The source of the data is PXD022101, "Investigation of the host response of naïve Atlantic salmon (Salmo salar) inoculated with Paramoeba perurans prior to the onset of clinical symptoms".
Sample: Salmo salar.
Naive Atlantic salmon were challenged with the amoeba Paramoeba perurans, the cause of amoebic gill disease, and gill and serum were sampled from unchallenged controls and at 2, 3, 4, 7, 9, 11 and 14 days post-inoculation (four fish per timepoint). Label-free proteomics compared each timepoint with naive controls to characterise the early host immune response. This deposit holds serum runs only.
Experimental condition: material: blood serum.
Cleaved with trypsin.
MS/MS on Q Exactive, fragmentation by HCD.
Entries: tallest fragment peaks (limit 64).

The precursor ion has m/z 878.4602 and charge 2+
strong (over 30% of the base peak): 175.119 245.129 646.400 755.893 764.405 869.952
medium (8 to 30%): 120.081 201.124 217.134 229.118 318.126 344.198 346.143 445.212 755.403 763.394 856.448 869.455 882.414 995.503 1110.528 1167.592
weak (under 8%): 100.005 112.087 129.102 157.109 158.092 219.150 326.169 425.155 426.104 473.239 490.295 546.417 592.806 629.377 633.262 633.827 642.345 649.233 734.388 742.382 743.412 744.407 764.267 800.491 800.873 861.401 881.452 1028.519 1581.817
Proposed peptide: VEPFVSQAHDTTIRR
Assignment confidence: very high
Other candidates: none found
Molecular formula: C76H122N24O24
Monoisotopic mass: 1754.9064 Da
Share of listed intensity explained: 77%
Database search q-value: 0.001
Taxon: Salmo salar
Stretches of unproven order: V1-E2, S6-H9, T11-R14
Labelled peaks: 764.405 y13++ | 175.119 y1+ | 646.400 y5+ | 869.952 precursor-NH3++ | 755.893 y13-NH3++ | 245.129 int PF | 869.455 precursor-H2O++ | 217.134 int PF-CO | 1110.528 b10+ | 344.198 int PFV | 755.403 y13-H2O++ | 201.124 a2+ | 995.503 b9+ | 120.081 imm F | 229.118 b2+ | 1167.592 y10-NH3+ | 744.407 y6-NH3+ | 629.377 y5-NH3+ | 642.345 y11++ | 158.092 y1-NH3+ | 881.452 y7-NH3+ | 112.087 imm R-NH3 | 473.239 b4+ | 592.806 y10++ | 157.109 y1-H2O+ | 633.827 y11-NH3++ | 743.412 y6-H2O+ | 326.169 b3+